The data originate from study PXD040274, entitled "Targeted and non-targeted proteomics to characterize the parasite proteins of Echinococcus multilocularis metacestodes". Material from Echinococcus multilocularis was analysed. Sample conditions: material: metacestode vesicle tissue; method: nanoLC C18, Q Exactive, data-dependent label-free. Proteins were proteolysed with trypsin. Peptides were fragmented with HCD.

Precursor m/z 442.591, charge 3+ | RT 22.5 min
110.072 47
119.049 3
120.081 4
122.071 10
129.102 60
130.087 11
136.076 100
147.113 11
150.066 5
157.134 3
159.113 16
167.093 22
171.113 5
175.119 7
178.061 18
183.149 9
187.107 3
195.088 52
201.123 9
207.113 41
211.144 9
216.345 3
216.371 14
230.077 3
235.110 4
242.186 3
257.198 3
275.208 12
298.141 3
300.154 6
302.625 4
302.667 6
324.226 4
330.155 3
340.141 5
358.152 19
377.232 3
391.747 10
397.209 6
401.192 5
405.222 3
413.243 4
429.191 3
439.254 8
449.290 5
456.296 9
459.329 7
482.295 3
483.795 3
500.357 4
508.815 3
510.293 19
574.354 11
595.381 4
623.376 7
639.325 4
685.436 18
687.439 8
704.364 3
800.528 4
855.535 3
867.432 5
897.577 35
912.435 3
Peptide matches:
1. AYGHPLIDAIKK (0.99)
Modified residues: none
Explained intensity: 73%
Protein match: Annexin (EmuJ_000925300, A0A068YE52)
Neutral mass: 1324.751 Da
Peak labels:
110.07  immonium H
129.10  y1-18
130.09  y1-17
136.08  immonium Y
147.11  y1
167.09  internal GH-28
183.15  internal PL-28
195.09  internal GH
207.11  a2
211.14  internal PL
235.11  b2
242.19  internal IK
257.20  y2-18
275.21  y2
300.15  internal IDA
324.23  internal PLI
358.15  internal YGH
401.19  a4
405.22  internal GHPL
429.19  b4
439.25  internal PLID
449.29  y8(2+)
459.33  y4
508.82  y9-18(2+)
510.29  internal PLIDA
574.35  y5
623.38  internal PLIDAI
639.33  b6
687.44  y6
800.53  y7
867.43  b8
897.58  y8